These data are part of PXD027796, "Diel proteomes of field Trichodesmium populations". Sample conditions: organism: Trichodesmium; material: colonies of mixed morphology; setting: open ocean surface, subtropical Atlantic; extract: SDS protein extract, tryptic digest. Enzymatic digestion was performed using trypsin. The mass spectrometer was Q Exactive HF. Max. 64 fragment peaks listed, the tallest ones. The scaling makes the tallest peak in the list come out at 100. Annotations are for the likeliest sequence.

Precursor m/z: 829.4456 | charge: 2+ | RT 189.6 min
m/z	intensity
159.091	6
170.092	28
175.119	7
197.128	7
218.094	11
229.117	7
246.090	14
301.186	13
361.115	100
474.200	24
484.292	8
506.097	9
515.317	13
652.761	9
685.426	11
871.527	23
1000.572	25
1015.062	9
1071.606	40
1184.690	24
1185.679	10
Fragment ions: y3 (301.186), y5 (515.317), y7 (685.426), y9 (871.527), y10 (1000.572), y11 (1071.606), y12 (1184.690), b2 (246.090), b3 (361.115), b4 (474.200), a2 (218.094), internal DI (229.117)
Assignment: [Carbamidomethyl]-GMDILAESVAVTLGPK (confidence 55%); alternatively GM[Carbamidomethyl]DILAESVAVTLGPK (confidence 15%)